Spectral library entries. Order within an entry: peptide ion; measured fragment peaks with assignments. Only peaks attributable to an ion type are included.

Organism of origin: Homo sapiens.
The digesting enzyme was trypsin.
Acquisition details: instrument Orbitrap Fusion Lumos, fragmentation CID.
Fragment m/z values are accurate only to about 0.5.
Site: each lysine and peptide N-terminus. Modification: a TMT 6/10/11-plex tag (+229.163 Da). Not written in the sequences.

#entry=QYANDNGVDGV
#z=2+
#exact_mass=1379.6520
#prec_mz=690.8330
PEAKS
290.05 = 383 <y3>
358.12 = 77 <b1>
359.11 = 13 <b1 13C>
389.06 = 48 <y4>
428.05 = 30 <y5-18>
446.04 = 77 <y5>
446.99 = 19 <y5 13C>
521.08 = 85 <b2>
522.17 = 14 <b2 13C>
592.26 = 205 <b3>
593.35 = 14 <b3 13C>
675.17 = 84 <y7>
676.19 = 35 <y7 13C>
681.83 = 835 <p-18^2+>
706.20 = 140 <b4>
707.20 = 20 <b4 13C>
771.14 = 23 <y8-18>
772.15 = 27 <y8-17>
789.15 = 52 <y8>
790.12 = 16 <y8 13C>
821.22 = 82 <b5>
822.11 = 30 <b5 13C>
860.15 = 37 <y9>
935.28 = 168 <b6>
936.31 = 50 <b6 13C>
992.35 = 170 <b7>
993.50 = 64 <b7 13C>
1023.27 = 40 <y10>
1091.32 = 999 <b8>
1092.30 = 336 <b8 13C>
Estimated confidence: 0.99

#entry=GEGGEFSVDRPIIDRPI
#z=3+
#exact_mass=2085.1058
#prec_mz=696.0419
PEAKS
368.08 = 31 <y3-17>
385.17 = 188 <y3>
386.10 = 64 <y3 13C>
416.05 = 42 <b2>
490.24 = 313 <y8^2+>
613.23 = 43 <y5>
620.19 = 786 <b15^3+>
632.53 = 357 <b10^2+ or y11-17^2+>
680.87 = 32 <b11^2+>
714.75 = 266 <y12^2+>
823.36 = 196 <y7>
851.79 = 999 <b14^2+>
875.32 = 36 <b7-18>
876.37 = 20 <b7-18 13C>
893.34 = 50 <b7>
894.28 = 19 <b7 13C>
929.43 = 92 <b15^2+>
1107.31 = 160 <b9>
Estimated confidence: 0.99

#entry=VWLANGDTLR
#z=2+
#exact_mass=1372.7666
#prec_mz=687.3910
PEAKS
301.18 = 97 <a1>
329.09 = 138 <b1>
389.05 = 321 <y3>
389.96 = 33 <y3 13C>
515.09 = 166 <b2>
523.33 = 213 <y9^2+>
561.03 = 36 <y5>
628.21 = 122 <b3>
657.12 = 73 <y6-18>
658.25 = 40 <y6-18 13C>
678.54 = 999 <p-18^2+>
699.24 = 72 <b4>
729.22 = 38 <y7-17>
746.19 = 135 <y7>
859.31 = 90 <y8>
985.54 = 488 <b7>
1045.31 = 368 <y9>
1046.25 = 120 <y9 13C>
Estimated confidence: 0.99